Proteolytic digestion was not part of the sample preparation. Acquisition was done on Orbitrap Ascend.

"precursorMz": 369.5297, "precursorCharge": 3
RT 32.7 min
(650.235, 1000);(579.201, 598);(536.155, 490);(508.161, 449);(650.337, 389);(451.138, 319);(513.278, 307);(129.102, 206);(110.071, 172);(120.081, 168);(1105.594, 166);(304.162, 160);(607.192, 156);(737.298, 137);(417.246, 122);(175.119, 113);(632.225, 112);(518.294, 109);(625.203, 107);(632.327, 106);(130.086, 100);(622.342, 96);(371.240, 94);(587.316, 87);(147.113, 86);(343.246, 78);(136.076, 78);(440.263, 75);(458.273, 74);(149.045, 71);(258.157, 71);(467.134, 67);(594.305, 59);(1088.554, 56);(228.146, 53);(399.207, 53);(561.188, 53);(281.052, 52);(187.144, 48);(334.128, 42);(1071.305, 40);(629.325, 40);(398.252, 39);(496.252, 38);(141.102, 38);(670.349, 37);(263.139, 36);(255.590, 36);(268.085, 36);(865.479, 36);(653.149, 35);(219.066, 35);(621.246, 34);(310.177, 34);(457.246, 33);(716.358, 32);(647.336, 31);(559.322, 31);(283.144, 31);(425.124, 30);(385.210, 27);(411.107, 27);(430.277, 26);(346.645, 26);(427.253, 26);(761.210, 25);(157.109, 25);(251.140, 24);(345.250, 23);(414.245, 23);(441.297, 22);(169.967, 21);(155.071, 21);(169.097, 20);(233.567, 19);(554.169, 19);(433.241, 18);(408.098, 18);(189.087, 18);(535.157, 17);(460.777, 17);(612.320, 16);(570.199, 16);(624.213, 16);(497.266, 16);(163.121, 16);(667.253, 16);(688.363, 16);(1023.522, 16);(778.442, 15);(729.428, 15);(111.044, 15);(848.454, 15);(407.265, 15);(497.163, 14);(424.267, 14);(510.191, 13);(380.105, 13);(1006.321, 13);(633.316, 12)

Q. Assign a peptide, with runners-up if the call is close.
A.
1) RAIGDHFYK	confident

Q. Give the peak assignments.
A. y1 +K 147.113, y2 +Y 310.177, y3 +F 457.246, y4 +H 594.305, b2 +RA 228.146, b4 +IG 398.252, b5 +D 513.278, b6 +H 650.337, b7++ +F 399.207, y1-H2O 129.102, y1-NH3 130.086, b5-NH3 496.252, b6-H2O 632.327, b6-NH3 633.316, a6 622.342, imm H 110.071, imm F 120.081, imm Y 136.076

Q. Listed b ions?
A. b2, b4, b5, b6 and b7.